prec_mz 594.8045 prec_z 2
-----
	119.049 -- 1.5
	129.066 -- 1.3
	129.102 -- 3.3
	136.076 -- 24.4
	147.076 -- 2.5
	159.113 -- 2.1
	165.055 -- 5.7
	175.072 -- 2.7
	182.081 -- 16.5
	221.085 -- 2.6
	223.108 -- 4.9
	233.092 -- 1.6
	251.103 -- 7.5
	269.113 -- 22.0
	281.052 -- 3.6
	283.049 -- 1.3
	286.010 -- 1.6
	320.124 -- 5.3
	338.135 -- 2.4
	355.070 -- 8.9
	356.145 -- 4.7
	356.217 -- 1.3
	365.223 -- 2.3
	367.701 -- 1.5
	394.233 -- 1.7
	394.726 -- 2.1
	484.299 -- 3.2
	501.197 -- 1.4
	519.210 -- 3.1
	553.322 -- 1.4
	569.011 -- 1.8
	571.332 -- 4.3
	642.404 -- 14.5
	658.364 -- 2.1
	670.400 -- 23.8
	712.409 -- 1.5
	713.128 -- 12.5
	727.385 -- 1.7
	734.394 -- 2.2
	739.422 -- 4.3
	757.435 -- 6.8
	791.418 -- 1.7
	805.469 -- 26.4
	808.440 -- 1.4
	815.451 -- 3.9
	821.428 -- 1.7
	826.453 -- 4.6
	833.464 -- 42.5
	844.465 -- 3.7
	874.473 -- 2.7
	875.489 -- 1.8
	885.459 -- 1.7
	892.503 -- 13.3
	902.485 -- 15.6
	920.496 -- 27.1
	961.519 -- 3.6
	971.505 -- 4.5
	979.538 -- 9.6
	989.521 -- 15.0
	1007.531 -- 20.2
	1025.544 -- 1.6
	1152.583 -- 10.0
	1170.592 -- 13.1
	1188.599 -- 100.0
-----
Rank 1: RKAQSVYSSY
Posterior probability: 0.99
Mods: none
Theoretical neutral mass: 1187.5935 Da
Intensity explained: 75%
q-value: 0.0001
Source protein: Schlafen family member 5 (SLFN5, Q08AF3)
Neutral mass: 1187.594 Da
Fragment ions: prec+ at 1188.599; b7+ at 833.464; b8+ at 920.496; a7+ at 805.469; Imm-Y at 136.076; b6+ at 670.400; y2+ at 269.113; b9+ at 1007.531; y1+ at 182.081; b8-H2O+ at 902.485; b9-H2O+ at 989.521; a6+ at 642.404; a8+ at 892.503; a9+ at 979.538; y2-H2O+ at 251.103; y3+ at 356.145; b5+ at 571.332; b7-H2O+ at 815.451; b4+ at 484.299; y4+ at 519.210; internal SS at 175.072; internal SS-CO at 147.076; y3-H2O+ at 338.135; b5-H2O+ at 553.322; y4-H2O+ at 501.197

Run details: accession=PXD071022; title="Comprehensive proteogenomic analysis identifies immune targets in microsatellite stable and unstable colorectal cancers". The analysed material came from Homo sapiens. Conditions of this sample: material: primary tumor tissue (colon); clinical group: colorectal adenocarcinoma; extract: HLA class I peptides (W6/32 immunoprecipitation). The workflow contained no protease digestion step. Instrument used: Orbitrap Ascend.